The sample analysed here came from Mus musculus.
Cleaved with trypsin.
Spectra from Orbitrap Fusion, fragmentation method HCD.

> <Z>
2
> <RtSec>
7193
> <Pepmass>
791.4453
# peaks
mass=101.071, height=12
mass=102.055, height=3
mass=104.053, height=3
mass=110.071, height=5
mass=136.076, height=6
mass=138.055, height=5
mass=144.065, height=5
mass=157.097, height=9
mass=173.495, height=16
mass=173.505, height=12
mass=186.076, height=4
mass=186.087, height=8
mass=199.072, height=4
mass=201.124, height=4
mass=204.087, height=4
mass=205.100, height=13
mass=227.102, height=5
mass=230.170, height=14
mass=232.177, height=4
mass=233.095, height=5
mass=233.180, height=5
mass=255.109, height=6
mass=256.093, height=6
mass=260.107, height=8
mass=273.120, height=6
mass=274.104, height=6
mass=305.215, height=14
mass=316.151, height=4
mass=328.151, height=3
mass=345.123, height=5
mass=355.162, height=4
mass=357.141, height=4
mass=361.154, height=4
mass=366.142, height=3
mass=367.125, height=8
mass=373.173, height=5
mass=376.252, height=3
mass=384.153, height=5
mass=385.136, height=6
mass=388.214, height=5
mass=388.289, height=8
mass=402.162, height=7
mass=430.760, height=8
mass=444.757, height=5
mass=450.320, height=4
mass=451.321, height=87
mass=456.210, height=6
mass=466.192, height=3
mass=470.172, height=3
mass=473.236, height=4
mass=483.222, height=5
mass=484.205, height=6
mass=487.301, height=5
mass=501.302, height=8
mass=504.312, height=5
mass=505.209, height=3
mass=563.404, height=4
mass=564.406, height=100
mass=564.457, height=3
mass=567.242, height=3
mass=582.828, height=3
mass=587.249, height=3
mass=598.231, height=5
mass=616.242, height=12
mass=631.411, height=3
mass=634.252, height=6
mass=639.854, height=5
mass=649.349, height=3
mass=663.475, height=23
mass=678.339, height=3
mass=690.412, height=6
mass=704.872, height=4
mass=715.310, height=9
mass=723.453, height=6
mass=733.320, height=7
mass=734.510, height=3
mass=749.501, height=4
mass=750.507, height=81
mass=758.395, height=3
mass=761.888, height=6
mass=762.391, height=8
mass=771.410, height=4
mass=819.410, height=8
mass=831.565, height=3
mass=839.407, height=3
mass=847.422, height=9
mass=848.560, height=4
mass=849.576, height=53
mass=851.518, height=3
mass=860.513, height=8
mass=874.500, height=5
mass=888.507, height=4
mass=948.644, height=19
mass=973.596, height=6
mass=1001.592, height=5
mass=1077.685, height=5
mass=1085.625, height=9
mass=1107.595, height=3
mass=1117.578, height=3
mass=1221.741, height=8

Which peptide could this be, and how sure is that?
1. TMQGSEVVSVLK[+304.2071]	99%

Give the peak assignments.
101.07	imm Q
102.06	imm E
104.05	imm M
186.09	QG internal
205.10	a2
233.10	b2
255.11	QGS-H2O internal
256.09	GSE-H2O internal
260.11	MQ internal
273.12	QGS internal
274.10	GSE internal
305.22	whole tag
316.15	SEV internal
361.15	b3
373.17	GSEV internal
402.16	QGSE internal
451.32	y1
505.21	b5
564.41	y2
616.24	b6-H2O
634.25	b6
663.48	y3
715.31	b7-H2O
733.32	b7
750.51	y4
831.57	y5-H2O
849.58	y5
948.64	y6
1077.69	y7
1221.74	y9

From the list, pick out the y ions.
y1, y2, y3, y4, y5, y6, y7 and y9.

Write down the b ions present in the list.
b2, b3, b5, b6 and b7.

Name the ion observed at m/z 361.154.
At m/z 361.154: b3, corresponding to the first 3 residues (TMQ), charge 1+.

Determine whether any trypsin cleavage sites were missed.
No missed cleavages.